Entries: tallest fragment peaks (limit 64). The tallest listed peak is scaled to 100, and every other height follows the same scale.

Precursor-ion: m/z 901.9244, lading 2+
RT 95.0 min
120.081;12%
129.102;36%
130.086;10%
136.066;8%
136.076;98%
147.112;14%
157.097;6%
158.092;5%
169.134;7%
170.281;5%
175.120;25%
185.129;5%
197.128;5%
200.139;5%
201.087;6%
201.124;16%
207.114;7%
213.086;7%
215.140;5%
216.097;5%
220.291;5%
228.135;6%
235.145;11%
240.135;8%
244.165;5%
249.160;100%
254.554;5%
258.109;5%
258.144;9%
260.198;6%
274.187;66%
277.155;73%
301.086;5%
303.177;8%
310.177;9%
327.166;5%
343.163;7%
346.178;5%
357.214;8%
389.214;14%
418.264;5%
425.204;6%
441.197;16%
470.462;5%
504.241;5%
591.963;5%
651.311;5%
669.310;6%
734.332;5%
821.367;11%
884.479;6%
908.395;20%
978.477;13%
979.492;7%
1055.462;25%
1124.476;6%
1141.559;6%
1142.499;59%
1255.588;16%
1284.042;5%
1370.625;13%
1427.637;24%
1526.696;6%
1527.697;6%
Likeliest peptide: LYVGN(deam)LSFSSTEDDVR
Est. probability: 98%
Elemental formula: C78H119N19O30
Calculated mass: 1801.8370 Da
Precursor mass error: -1.5 ppm
Bond coverage: 12 of 15
Matched peaks: y1 175.120, y2 274.187, y3 389.214, y4 504.241, y6 734.332, y7 821.367, y8 908.395, y9 1055.462, y10 1142.499, y11 1255.588, y13 1427.637, y14 1526.696, b2 277.155, y1-NH3 158.092, y10-H2O 1124.476, a2 249.160, internal VG-CO 129.102, internal VG 157.097, internal LS 201.124, imm. F 120.081, imm. Y 136.076, y14 isotope 1527.697

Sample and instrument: Proteins were digested with trypsin. Tandem mass spectra were obtained on Q Exactive by means of HCD fragmentation.